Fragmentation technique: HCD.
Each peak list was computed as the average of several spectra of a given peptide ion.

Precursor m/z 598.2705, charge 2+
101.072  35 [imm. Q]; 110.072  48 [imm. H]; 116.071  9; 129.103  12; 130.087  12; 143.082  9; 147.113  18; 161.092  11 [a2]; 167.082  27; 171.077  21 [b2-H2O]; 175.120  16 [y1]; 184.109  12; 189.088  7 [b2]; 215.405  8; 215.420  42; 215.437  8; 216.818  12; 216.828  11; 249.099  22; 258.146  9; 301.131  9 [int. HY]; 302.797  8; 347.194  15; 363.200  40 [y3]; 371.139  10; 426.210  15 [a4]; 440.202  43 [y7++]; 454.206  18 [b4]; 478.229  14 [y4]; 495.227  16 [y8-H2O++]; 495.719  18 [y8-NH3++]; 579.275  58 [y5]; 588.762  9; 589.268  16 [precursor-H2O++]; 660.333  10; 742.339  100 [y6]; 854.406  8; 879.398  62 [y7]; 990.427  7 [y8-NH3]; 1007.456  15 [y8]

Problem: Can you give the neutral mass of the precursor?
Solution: 1194.526 Da, obtained as 2 × (m/z − 1.00728).

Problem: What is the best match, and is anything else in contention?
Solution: STQHYTDSTR
Reliability: very strong, 99%

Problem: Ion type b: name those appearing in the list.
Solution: b2 and b4.